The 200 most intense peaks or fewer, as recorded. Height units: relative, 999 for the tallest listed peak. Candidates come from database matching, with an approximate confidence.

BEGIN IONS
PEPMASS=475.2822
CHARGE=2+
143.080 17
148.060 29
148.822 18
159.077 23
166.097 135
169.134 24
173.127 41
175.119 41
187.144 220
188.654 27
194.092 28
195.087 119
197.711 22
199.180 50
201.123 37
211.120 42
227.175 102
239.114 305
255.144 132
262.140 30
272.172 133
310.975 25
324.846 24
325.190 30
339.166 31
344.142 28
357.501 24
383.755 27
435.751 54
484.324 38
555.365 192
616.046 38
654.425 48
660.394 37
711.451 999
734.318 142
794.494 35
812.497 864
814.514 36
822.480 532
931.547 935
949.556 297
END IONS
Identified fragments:
175.119	y1 +R
272.172	y2 +P
484.324	y4 +LV
555.365	y5 +A
654.425	y6 +V
711.451	y7 +G
812.497	y8 +T
239.114	b2 +HT
255.144	y2-NH3
794.494	y8-H2O
211.120	a2
949.556	parent
159.077	internal-TG
Rank 1: HTGVALVPR (prob. 99%)
Explained intensity: 52%
Bonds covered: 7 of 8
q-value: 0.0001
Protein: Serine/threonine-protein kinase/endoribonuclease IRE2 (ERN2, Q76MJ5)
Measured neutral mass: 948.550 Da
Specificity: one end was not made by the enzyme

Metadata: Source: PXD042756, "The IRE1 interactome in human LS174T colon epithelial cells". In terms of species, the sample is from Homo sapiens. Sample details: strain: LS174T; material: colon epithelial cell line. Digest: trypsin. Spectra were acquired on Q Exactive. Fragment peaks have been charge-reduced to 1+ wherever their charge could be determined.